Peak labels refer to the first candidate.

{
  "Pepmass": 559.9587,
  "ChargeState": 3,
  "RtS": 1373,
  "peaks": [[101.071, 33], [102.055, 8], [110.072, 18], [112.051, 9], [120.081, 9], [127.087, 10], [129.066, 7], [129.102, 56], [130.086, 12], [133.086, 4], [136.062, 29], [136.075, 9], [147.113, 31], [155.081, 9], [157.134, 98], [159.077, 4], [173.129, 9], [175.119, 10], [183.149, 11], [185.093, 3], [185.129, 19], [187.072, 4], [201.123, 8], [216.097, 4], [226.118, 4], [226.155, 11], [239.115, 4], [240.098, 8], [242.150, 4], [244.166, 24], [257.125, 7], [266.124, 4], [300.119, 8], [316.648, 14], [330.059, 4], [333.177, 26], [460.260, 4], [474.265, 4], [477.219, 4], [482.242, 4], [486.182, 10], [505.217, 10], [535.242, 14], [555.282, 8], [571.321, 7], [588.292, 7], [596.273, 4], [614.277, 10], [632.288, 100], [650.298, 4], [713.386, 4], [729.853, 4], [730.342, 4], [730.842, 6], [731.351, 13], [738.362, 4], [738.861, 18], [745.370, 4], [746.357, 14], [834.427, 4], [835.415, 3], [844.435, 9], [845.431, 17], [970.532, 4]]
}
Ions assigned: {"147.11": "y_1+", "333.18": "y_3+", "535.24": "y_5+", "632.29": "y_6+", "316.65": "y_6++", "731.35": "y_7+", "844.44": "y_8+", "555.28": "y_10++", "185.13": "b_2+", "834.43": "b_7+", "474.27": "b_8++", "129.10": "y_1-H2O+", "130.09": "y_1-NH3+", "614.28": "y_6-H2O+", "738.36": "y_13-H2O++", "738.86": "y_13-NH3++", "157.13": "a_2+", "159.08": "int(GE-CO)", "185.09": "int(PS)", "187.07": "int(GE)", "242.15": "int(IQ)", "257.13": "int(QQ)", "266.12": "int(QH)", "300.12": "int(PSD)", "486.18": "int(PSDGE)", "101.07": "imm. Q", "102.06": "imm. E", "110.07": "imm. H"}
Suggested sequence: AIQQQHQLVPSDGEK (almost certain)
Formula: C71H116N22O25; Precursor error: +3.6 ppm; Explained intensity: 66%; Order not fixed by the main ion series: A1-I2, H6-Q7, S11-D12, G13-E14

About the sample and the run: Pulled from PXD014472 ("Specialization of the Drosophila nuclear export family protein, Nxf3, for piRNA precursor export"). The material is from Drosophila melanogaster. The study asks how piRNA precursors from dual-strand clusters in Drosophila ovaries are exported from the nucleus, and identifies Bootlegger and Nxf3 as required factors. Nxf3 was immunoprecipitated from wild-type ovaries and its co-purifying proteins were identified by mass spectrometry. Sample conditions: strain: w1118; material: ovary; genotype: wild type (control); time: 3-5 days old; treatment: Nxf3 immunoprecipitation; extract: anti-Nxf3 immunoprecipitate, on-bead trypsin digest. Digestion was done with trypsin. Which instrument and fragmentation? Q Exactive HF and HCD.